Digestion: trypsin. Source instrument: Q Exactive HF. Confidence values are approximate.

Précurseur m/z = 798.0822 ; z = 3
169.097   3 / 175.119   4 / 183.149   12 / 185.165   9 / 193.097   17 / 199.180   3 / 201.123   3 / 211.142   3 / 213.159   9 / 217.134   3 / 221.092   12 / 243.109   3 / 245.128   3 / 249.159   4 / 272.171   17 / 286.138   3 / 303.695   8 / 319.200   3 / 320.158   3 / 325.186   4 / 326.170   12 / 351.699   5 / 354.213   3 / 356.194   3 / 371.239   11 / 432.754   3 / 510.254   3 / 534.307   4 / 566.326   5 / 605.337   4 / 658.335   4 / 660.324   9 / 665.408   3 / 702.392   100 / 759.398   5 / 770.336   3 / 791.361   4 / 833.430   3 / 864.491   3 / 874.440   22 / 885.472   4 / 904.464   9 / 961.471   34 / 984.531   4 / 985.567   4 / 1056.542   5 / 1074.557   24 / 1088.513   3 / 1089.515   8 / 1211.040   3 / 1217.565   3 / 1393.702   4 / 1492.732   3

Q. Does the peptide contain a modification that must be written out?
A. No modification to report.

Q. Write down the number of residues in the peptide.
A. Peptide length = 22 residues.

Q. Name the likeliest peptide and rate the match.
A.
#1 GYNPINQIVGYVLSGDPAYVPR - near certain, 99%

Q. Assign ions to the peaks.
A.
mz,ion
702.392,y6
961.471,y9
1074.557,y10
874.440,y8
193.097,a2
272.171,y2
183.149,int(PI-CO)
221.092,b2
371.239,y3
213.159,int(IV)
185.165,int(IV-CO)
1056.542,b10
566.326,int(PINQI)
351.699,y6++
1393.702,y13
325.186,int(NPI)
534.307,y4
175.119,y1
605.337,y5
243.109,int(NQ)
169.097,int(PA)
356.194,int(INQ)
201.123,int(LS)
354.213,y3-NH3
211.142,int(PI)
320.158,int(VGY)